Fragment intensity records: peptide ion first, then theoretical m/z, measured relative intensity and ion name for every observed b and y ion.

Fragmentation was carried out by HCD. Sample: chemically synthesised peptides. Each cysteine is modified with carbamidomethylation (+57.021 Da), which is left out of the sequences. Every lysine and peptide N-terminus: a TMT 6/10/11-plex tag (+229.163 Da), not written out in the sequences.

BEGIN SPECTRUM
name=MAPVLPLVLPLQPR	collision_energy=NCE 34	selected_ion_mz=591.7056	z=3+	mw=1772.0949
272.172 ... 7 (y2),
305.687 ... 10 (y5²⁺),
361.211 ... 5 (b1),
432.248 ... 23 (b2),
513.314 ... 5 (y4),
516.832 ... 4 (y9²⁺),
529.301 ... 6 (b3),
610.367 ... 95 (y5),
628.369 ... 60 (b4),
723.451 ... 41 (y6),
741.453 ... 100 (b5),
822.520 ... 35 (y7),
935.604 ... 8 (y8),
951.590 ... 13 (b7),
1032.656 ... 25 (y9),
1050.658 ... 5 (b8)
END SPECTRUM

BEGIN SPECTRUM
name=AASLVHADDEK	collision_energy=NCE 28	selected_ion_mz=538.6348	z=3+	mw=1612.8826
376.276 ... 41 (y1),
404.748 ... 94 (b6²⁺),
440.266 ... 38 (b7²⁺),
459.276 ... 6 (b3),
472.238 ... 72 (y6²⁺),
497.780 ... 28 (b8²⁺),
505.318 ... 34 (y2),
521.772 ... 3 (y7²⁺),
555.293 ... 22 (b9²⁺),
572.361 ... 38 (b4),
619.814 ... 9 (b10²⁺),
620.345 ... 25 (y3),
671.429 ... 100 (b5),
735.372 ... 56 (y4),
806.409 ... 72 (y5),
943.468 ... 9 (y6)
END SPECTRUM

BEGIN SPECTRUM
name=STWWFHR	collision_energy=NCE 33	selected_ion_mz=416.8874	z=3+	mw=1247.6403
156.593 ... 7 (y2²⁺),
175.119 ... 42 (y1),
230.127 ... 9 (y3²⁺),
312.178 ... 42 (y2),
317.202 ... 18 (b1),
323.166 ... 3 (y4²⁺),
418.250 ... 80 (b2),
459.246 ... 100 (y3),
604.329 ... 47 (b3),
645.326 ... 42 (y4),
790.409 ... 6 (b4)
END SPECTRUM

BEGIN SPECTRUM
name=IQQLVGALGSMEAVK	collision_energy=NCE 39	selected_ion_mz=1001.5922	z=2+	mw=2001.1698
343.254 ... 51 (b1),
376.276 ... 100 (y1),
471.313 ... 45 (b2),
475.344 ... 27 (y2),
546.381 ... 37 (y3),
599.371 ... 63 (b3),
675.424 ... 12 (y4),
712.456 ... 55 (b4),
806.464 ... 9 (y5),
811.524 ... 30 (b5),
868.545 ... 18 (b6),
893.496 ... 6 (y6),
939.582 ... 23 (b7),
950.518 ... 20 (y7),
1052.667 ... 10 (b8),
1063.602 ... 10 (y8),
1109.688 ... 5 (b9),
1134.639 ... 4 (y9),
1191.661 ... 19 (y10),
1196.720 ... 4 (b10),
1290.729 ... 7 (y11),
1456.803 ... 2 (b12)
END SPECTRUM

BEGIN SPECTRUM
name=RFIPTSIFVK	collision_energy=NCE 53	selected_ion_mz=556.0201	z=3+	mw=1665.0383
193.639 ... 75 (b1²⁺),
267.173 ... 27 (b2²⁺),
323.716 ... 11 (b3²⁺),
368.252 ... 2 (y4²⁺),
372.242 ... 18 (b4²⁺),
376.276 ... 100 (y1),
386.271 ... 47 (b1),
422.766 ... 10 (b5²⁺),
466.282 ... 10 (b6²⁺),
475.344 ... 49 (y2),
533.340 ... 20 (b2),
622.413 ... 25 (y3),
646.424 ... 10 (b3),
735.497 ... 3 (y4),
743.477 ... 1 (b4),
822.529 ... 2 (y5),
844.524 ... 3 (b5),
931.556 ... 5 (b6)
END SPECTRUM